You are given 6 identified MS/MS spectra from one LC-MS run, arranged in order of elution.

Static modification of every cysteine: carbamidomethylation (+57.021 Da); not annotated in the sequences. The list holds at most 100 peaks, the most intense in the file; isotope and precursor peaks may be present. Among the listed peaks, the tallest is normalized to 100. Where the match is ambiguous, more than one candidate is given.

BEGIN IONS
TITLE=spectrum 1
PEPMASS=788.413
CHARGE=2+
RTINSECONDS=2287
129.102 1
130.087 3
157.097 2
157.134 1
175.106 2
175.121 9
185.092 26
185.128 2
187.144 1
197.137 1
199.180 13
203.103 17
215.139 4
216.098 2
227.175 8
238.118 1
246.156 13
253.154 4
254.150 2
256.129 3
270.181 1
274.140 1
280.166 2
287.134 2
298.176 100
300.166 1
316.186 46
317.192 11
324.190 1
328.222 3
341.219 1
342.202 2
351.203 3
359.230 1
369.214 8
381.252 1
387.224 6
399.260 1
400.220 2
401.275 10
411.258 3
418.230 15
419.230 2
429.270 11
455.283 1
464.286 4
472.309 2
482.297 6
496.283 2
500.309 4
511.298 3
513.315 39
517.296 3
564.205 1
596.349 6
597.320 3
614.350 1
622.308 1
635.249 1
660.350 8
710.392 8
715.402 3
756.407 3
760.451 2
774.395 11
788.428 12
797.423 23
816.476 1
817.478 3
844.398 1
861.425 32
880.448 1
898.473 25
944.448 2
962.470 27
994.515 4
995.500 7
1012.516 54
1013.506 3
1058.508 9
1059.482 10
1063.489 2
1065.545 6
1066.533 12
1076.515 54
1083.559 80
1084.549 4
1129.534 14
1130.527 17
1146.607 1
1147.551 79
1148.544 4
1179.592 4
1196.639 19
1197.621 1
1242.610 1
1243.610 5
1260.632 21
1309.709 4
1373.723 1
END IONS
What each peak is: 175.121 (y1 +R), 246.156 (y2 +A), 513.315 (y5 +PVA), 660.350 (y6 +M(ox)), 774.395 (y7 +N), 861.425 (y8 +S), 962.470 (y9 +T), 1076.515 (y10 +N), 1147.551 (y11 +A), 1260.632 (y12 +I), 1373.723 (y13 +L), 203.103 (b2 +TT), 316.186 (b3 +L), 429.270 (b4 +I), 500.309 (b5 +A), 614.350 (b6 +N), 715.402 (b7 +T), 300.166 (y3-NH3), 496.283 (y5-NH3), 596.349 (y6-CH4SO), 710.392 (y7-CH4SO), 797.423 (y8-CH4SO), 844.398 (y8-NH3), 898.473 (y9-CH4SO), 1012.516 (y10-CH4SO), 1058.508 (y10-H2O), 1059.482 (y10-NH3), 1083.559 (y11-CH4SO), 1129.534 (y11-H2O), 1130.527 (y11-NH3), 1196.639 (y12-CH4SO), 1243.610 (y12-NH3), 622.308 (y12-NH3++), 185.092 (b2-H2O), 298.176 (b3-H2O), 411.258 (b4-H2O), 482.297 (b5-H2O), 597.320 (b6-NH3), 1242.610 (b12-NH3), 175.106 (a2), 401.275 (a4), 472.309 (a5), 756.407 (parent-CH4SO++), 157.134 (IA-CO internal), 185.128 (IA internal), 187.144 (TL-CO internal), 199.180 (LI-CO internal), 215.139 (TL internal), 216.098 (NT internal), 227.175 (LI internal), 287.134 (ANT internal), 328.222 (TLI internal), 399.260 (TLIA internal), 400.220 (IANT internal), 317.192 (b3 iso1)
Proposed peptide: TTLIANTSNM(ox)PVAAR, probability 99%
Species: Sordaria macrospora

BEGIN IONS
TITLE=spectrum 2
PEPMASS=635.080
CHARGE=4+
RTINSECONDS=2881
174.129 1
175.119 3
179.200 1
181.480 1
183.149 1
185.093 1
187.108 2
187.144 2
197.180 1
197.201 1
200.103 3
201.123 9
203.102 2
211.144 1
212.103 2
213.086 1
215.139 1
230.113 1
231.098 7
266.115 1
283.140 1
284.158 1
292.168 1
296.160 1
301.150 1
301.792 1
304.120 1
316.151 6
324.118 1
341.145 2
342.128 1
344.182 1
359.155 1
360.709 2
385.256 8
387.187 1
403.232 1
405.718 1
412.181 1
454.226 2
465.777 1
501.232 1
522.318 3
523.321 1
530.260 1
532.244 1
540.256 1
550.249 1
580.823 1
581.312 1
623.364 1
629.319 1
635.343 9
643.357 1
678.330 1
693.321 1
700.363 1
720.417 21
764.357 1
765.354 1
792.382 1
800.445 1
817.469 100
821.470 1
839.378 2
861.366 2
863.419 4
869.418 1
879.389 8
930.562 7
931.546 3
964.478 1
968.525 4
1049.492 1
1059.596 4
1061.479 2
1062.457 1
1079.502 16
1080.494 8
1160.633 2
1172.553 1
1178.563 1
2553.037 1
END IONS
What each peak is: 175.119 (y1 +R), 385.256 (y3 +PI), 522.318 (y4 +H), 623.364 (y5 +T), 720.417 (y6 +P), 360.709 (y6++), 817.469 (y7 +P), 930.562 (y8 +L), 465.777 (y8++), 1059.596 (y9 +E), 1160.633 (y10 +T), 580.823 (y10++), 201.123 (b2 +SL), 316.151 (b3 +D), 387.187 (b4 +A), 550.249 (b5 +Y), 792.382 (b7 +KN), 863.419 (b8 +A), 964.478 (b9 +T), 1079.502 (b10 +D), 540.256 (b10++), 1178.563 (b11 +V), 800.445 (y7-NH3), 532.244 (b5-H2O), 183.149 (LP-CO internal), 200.103 (AQ internal), 203.102 (TE-CO internal), 211.144 (LP internal), 212.103 (QT-H2O internal), 213.086 (TE-H2O internal), 230.113 (QT internal), 231.098 (TE internal), 283.140 (AQT-H2O internal), 292.168 (YK internal), 296.160 (PPT internal), 301.150 (AQT internal), 341.145 (QTE-H2O internal), 344.182 (TEL internal), 359.155 (QTE internal), 643.357 (PPTHPI internal), 523.321 (y4 iso1)
Proposed peptide: SLDAYKNATDVAQTELPPTHPIR, probability 99%
Species: Sordaria macrospora

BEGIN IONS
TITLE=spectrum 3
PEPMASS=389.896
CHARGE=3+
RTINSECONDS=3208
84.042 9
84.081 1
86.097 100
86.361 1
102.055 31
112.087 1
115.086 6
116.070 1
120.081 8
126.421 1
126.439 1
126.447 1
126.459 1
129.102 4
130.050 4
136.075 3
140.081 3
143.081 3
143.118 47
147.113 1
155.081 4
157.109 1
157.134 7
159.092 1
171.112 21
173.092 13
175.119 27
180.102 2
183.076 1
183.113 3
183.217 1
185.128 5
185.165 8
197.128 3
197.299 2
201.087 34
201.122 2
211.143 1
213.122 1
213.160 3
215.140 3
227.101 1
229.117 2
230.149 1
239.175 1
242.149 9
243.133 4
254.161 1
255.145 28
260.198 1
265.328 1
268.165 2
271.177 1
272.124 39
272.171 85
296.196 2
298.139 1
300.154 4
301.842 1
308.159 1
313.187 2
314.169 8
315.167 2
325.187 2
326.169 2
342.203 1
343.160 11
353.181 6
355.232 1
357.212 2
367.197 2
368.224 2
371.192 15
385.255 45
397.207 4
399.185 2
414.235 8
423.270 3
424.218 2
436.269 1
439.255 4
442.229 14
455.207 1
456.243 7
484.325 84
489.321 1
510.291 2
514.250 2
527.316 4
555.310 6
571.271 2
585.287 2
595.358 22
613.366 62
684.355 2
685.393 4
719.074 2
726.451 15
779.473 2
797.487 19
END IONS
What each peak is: 175.119 (y1 +R), 272.171 (y2 +P), 385.255 (y3 +I), 484.325 (y4 +V), 613.366 (y5 +E), 726.451 (y6 +L), 797.487 (y7 +A), 171.112 (b2 +AV), 242.149 (b3 +A), 371.192 (b4 +E), 442.229 (b5 +A), 555.310 (b6 +L), 684.355 (b7 +E), 157.109 (y1-H2O), 254.161 (y2-H2O), 255.145 (y2-NH3), 595.358 (y5-H2O), 779.473 (y7-H2O), 353.181 (b4-H2O), 424.218 (b5-H2O), 143.118 (a2), 414.235 (a5), 527.316 (a6), 157.134 (AL-CO internal), 173.092 (AE-CO internal), 183.076 (AE-H2O internal), 185.128 (AL internal), 185.165 (VI-CO internal), 201.087 (AE internal), 201.122 (EV-CO internal), 211.143 (IP internal), 213.160 (VI internal), 215.140 (LE-CO internal), 229.117 (EV internal), 243.133 (LE internal), 272.124 (AEA internal), 300.154 (VAE internal), 314.169 (EAL internal), 342.203 (LEV internal), 439.255 (EVIP internal), 86.097 (Imm-L/I), 102.055 (Imm-E), 112.087 (Imm-R-NH3)
Proposed peptide: AVAEALEVIPR, probability 99%
Species: Sordaria macrospora

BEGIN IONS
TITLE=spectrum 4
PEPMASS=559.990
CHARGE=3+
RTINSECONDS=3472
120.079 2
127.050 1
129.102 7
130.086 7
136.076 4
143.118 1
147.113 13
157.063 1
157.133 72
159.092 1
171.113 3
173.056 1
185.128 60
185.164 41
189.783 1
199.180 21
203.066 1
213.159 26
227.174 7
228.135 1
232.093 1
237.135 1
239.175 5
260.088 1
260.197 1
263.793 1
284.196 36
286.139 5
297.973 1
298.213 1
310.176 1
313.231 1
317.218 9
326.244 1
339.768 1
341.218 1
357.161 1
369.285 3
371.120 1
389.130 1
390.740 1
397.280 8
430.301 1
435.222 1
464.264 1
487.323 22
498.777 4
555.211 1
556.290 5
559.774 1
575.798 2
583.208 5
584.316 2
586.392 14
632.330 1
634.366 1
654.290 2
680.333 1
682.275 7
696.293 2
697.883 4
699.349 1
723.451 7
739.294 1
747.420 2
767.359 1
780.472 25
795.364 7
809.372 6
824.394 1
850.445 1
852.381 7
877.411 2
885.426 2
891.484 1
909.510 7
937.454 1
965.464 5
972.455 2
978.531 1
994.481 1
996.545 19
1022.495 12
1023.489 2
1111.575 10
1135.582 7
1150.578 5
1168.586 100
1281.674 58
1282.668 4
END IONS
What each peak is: 147.113 (y1 +K), 260.197 (y2 +I), 317.218 (y3 +G), 430.301 (y4 +L), 487.323 (y5 +G), 586.392 (y6 +V), 723.451 (y7 +H), 780.472 (y8 +G), 390.740 (y8++), 909.510 (y9 +E), 996.545 (y10 +S), 498.777 (y10++), 1111.575 (y11 +D), 556.290 (y11++), 1168.586 (y12 +G), 1281.674 (y13 +I), 697.883 (y14++ +I), 747.420 (y15++ +V), 185.128 (b2 +AI), 284.196 (b3 +V), 397.280 (b4 +I), 129.102 (y1-H2O), 130.086 (y1-NH3), 978.531 (y10-H2O), 1150.578 (y12-H2O), 575.798 (y12-H2O++), 157.133 (a2), 369.285 (a4), 143.118 (IG-CO internal), 171.113 (IG internal), 173.056 (GD internal), 185.164 (IV-CO internal), 199.180 (II-CO internal), 203.066 (DS internal), 213.159 (IV internal), 227.174 (II internal), 228.135 (GLG internal), 237.135 (HV internal), 260.088 (GDS internal), 286.139 (IGD internal), 326.244 (IVI internal), 341.218 (GLGI internal), 389.130 (GDSE internal), 1282.668 (y13 iso1)
Proposed peptide: AIVIIGDSEGHVGLGIK, probability 99%
Species: Sordaria macrospora

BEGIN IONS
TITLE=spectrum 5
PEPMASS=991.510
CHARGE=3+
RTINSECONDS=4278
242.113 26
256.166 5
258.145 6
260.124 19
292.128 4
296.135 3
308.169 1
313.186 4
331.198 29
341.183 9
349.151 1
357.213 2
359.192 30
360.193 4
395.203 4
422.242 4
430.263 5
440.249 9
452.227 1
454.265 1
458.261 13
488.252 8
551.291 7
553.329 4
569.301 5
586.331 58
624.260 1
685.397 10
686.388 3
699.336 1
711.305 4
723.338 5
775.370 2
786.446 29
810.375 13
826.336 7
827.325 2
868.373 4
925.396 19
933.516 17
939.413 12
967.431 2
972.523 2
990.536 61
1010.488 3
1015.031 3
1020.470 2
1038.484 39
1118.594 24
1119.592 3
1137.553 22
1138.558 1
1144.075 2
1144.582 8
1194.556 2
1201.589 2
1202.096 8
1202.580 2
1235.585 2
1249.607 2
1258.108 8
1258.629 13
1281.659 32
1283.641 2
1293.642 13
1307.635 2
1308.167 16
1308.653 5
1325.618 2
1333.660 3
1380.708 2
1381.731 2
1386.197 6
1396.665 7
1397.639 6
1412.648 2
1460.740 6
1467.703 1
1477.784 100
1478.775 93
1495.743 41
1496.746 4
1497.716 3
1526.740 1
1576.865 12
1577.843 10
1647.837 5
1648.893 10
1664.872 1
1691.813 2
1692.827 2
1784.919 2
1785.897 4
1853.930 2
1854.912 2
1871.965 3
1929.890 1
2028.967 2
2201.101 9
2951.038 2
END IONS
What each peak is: 586.331 (y5), 685.397 (y6 +V), 786.446 (y7 +T), 933.516 (y8 +F), 1118.594 (y10 +QG), 1281.659 (y11 +Y), 1380.708 (y12 +V), 1477.784 (y13 +P), 1576.865 (y14 +V), 1784.919 (y16 +HA), 1871.965 (y17 +S), 1144.075 (y22++), 1201.589 (y23++ +D), 1258.108 (y24++ +L), 260.124 (b3 +TTG), 359.192 (b4 +V), 458.261 (b5 +V), 1325.618 (b14), 1396.665 (b15 +A), 1495.743 (b16 +V), 1144.582 (b23++), 569.301 (y5-NH3), 972.523 (y9-H2O), 551.291 (y10-NH3++), 1460.740 (y13-NH3), 1249.607 (y24-NH3++), 242.113 (b3-H2O), 341.183 (b4-H2O), 440.249 (b5-H2O), 553.329 (b6-H2O), 1307.635 (b14-H2O), 331.198 (a4), 430.263 (a5), 256.166 (GVV internal), 258.145 (TGV internal), 292.128 (YQ internal), 296.135 (SHA internal), 308.169 (HAV internal), 349.151 (YQG internal), 357.213 (TGVV internal), 360.193 (PVY internal), 395.203 (VSHA internal), 488.252 (PVYQ internal), 1119.592 (y10 iso1), 1478.775 (y13 iso1), 1496.746 (b16 iso1)
Proposed peptide: TTGVVLDSGDGVSHAVPVYQGFTVPNSIR, probability 99%
Species: Sordaria macrospora

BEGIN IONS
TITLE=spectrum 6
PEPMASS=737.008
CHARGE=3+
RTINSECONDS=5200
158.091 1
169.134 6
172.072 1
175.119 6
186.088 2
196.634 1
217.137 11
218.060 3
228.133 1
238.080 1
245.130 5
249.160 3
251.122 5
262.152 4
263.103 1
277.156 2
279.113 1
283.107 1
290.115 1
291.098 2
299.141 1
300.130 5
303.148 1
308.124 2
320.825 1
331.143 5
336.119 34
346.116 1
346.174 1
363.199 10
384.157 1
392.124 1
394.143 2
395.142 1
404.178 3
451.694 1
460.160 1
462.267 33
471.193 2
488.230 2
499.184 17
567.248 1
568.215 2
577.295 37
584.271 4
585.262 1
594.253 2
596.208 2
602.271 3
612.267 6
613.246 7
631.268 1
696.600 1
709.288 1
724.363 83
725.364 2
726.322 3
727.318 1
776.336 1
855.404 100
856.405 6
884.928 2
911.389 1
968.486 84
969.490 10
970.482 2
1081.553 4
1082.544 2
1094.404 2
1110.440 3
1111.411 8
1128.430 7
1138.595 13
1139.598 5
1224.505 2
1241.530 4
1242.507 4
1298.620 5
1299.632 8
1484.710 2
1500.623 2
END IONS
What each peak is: 175.119 (y1 +R), 262.152 (y2 +S), 363.199 (y3 +T), 462.267 (y4 +V), 577.295 (y5 +D), 724.363 (y6 +F), 855.404 (y7 +M), 968.486 (y8 +I), 1138.595 (y10 +GI), 1298.620 (y11 +C), 336.119 (b3 +DGY), 499.184 (b4 +Y), 612.267 (b5 +I), 911.389 (b8 +NGQ), 1128.430 (b10 +CG), 1241.530 (b11 +I), 158.091 (y1-NH3), 346.174 (y3-NH3), 594.253 (b5-H2O), 709.288 (b6-NH3), 1110.440 (b10-H2O), 1111.411 (b10-NH3), 1224.505 (b11-NH3), 308.124 (a3), 584.271 (a5), 172.072 (NG internal), 186.088 (GQ internal), 217.137 (IM-CO internal), 218.060 (CG internal), 228.133 (IN internal), 245.130 (IM internal), 249.160 (YI-CO internal), 263.103 (FD internal), 277.156 (YI internal), 300.130 (NGQ internal), 331.143 (CGI internal), 346.116 (GQC internal), 384.157 (GYY internal), 394.143 (MFD internal), 460.160 (NGQC internal), 395.142 (MFD internal iso1), 725.364 (y6 iso1), 856.405 (y7 iso1), 969.490 (y8 iso1), 1139.598 (y10 iso1)
Proposed peptide: DGYYINGQCGIIMFDVTSR, probability 99%

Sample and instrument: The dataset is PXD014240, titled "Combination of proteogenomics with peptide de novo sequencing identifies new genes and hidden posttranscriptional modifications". Source organism: Sordaria macrospora. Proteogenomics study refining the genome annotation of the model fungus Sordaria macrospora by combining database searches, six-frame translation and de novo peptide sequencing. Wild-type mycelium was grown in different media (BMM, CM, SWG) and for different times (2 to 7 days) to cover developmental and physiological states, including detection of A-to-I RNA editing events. Experimental condition: strain: R19027 (wild type); genotype: wild type; genome: PRJNA391581; material: mycelium; time: 7 days; medium: BMM liquid medium; method: trypsin digestion, pH 8. The protein sample was treated with trypsin for digestion.